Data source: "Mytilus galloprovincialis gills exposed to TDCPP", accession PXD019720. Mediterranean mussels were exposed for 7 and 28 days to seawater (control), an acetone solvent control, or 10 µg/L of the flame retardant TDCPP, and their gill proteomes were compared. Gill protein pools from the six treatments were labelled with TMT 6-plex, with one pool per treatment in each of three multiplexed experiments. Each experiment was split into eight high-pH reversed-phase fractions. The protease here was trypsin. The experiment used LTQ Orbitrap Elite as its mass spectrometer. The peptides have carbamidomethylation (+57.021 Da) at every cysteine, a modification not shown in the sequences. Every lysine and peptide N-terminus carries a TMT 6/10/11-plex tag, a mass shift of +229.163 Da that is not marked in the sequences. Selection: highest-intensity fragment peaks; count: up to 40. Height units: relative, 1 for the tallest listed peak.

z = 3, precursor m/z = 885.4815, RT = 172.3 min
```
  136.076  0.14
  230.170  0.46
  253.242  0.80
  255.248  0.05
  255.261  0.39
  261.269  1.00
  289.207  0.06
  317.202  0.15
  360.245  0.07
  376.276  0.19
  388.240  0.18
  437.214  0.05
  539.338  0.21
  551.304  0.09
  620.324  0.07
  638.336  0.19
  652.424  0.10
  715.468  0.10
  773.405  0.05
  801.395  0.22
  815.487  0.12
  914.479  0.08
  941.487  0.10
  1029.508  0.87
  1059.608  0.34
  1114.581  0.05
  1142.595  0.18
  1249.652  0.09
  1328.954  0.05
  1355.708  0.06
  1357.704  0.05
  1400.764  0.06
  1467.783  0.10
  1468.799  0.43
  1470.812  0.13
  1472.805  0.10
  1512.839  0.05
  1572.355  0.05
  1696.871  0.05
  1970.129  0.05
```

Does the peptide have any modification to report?
Nope.

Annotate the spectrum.
376.276 y1 +K
539.338 y2 +Y
652.424 y3 +L
815.487 y4 +Y
1059.608 y6 +PF
1512.839 y10
317.202 b1 +S
388.240 b2 +A
551.304 b3 +Y
638.336 b4 +S
801.395 b5 +Y
914.479 b6 +I
1029.508 b7 +D
1142.595 b8 +L
620.324 b4-H2O
289.207 a1
360.245 a2
773.405 a5
136.076 immonium Y
230.170 tag ion

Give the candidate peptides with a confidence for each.
SAYSYIDLPAREPFYLYK (prob. 99%)